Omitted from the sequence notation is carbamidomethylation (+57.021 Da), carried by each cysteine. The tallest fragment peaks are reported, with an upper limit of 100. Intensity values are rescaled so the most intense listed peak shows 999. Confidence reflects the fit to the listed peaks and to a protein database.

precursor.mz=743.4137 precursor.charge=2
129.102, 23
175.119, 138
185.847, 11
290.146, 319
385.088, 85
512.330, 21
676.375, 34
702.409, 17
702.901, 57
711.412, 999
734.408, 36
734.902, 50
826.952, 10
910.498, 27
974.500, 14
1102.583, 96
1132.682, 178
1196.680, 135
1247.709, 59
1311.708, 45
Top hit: KQVRPM[+15.9949]LLVDDR (prob. 90%)
Modifications: oxidation on M6
Chemical formula: C63H112N20O19S
Precursor mass error: -0.3 ppm
Share of listed intensity explained: 86%
Cleavages seen: 3 of 11
From protein: Haloacid dehalogenase-like hydrolase domain-containing protein 2 (HDHD2, Q9H0R4)
Location: 86-97
Species: Homo sapiens
Precursor neutral mass: 1484.813 Da
Order not fixed by the main ion series: K1-R4, P5-D10
Fragment annotation:
  175.119 y1
  290.146 y2
  512.330 b4
  711.412 parent-64^2
  734.408 parent-18^2
  734.902 parent-17^2
  910.498 y8-64
  974.500 y8
  1132.682 b10-64
  1196.680 b10
  1247.709 b11-64
  1311.708 b11

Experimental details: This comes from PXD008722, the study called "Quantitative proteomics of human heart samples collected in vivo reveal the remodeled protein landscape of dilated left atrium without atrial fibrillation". Material from Homo sapiens was analysed. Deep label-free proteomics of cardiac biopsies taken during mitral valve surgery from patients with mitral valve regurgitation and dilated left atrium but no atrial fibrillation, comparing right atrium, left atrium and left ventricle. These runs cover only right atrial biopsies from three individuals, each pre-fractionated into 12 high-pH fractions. The enzyme used for digestion was trypsin. Recorded with HCD fragmentation (instrument: Q Exactive).